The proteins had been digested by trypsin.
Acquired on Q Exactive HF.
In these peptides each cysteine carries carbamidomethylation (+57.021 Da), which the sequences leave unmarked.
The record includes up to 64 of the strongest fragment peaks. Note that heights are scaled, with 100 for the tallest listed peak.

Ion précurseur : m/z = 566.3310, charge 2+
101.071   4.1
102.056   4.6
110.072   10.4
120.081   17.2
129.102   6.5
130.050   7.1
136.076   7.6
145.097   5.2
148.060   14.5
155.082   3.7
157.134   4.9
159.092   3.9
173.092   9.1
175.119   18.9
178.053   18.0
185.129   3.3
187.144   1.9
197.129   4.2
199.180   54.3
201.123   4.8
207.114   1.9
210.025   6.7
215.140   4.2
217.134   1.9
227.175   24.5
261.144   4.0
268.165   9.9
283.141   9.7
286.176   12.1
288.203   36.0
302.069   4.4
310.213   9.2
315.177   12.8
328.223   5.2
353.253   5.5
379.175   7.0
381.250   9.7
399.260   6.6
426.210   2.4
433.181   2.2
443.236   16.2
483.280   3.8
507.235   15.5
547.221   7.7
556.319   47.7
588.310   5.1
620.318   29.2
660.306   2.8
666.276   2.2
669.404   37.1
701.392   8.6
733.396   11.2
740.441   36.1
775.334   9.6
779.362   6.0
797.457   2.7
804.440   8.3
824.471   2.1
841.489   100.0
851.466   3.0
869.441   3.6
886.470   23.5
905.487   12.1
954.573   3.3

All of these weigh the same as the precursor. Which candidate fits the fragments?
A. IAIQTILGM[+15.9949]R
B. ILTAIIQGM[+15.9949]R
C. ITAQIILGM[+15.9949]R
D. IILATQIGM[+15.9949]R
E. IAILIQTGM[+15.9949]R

ILTAIIQGM[+15.9949]R (B). b and y ions with a match: 3 for A, 10 for B, 4 for C, 5 for D and 3 for E.

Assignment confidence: firm
Identified fragments:
101.071,imm(Q)
175.119,y1
199.180,a2
227.175,b2
268.165,internal LTA-H2O
286.176,internal LTA
310.213,b3-H2O
315.177,y3-CH4SO
328.223,b3
379.175,y3
381.250,b4-H2O
399.260,b4
443.236,y4-CH4SO
507.235,y4
556.319,y5-CH4SO
620.318,y5
669.404,y6-CH4SO
733.396,y6
740.441,y7-CH4SO
804.440,y7
841.489,y8-CH4SO
905.487,y8
954.573,y9-CH4SO